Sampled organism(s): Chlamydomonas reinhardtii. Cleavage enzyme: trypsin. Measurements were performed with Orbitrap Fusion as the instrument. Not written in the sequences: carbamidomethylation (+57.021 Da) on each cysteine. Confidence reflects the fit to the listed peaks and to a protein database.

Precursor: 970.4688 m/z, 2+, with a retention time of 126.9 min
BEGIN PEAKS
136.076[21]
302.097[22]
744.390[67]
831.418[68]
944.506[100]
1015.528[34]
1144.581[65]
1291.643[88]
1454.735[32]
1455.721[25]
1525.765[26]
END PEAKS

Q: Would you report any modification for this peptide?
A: None.

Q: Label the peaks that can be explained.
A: [(136.076, "imm(Y)"), (302.097, "b(3)"), (744.390, "y(6)"), (831.418, "y(7)"), (944.506, "y(8)"), (1015.528, "y(9)"), (1144.581, "y(10)"), (1291.643, "y(11)"), (1454.735, "y(12)"), (1525.765, "y(13)")]

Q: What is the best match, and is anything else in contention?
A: EGDLAYFEALSPEELTR
Assignment confidence: high, 99%
Also possible: nothing close

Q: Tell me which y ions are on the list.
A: y6, y7, y8, y9, y10, y11, y12 and y13.

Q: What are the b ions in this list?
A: b3.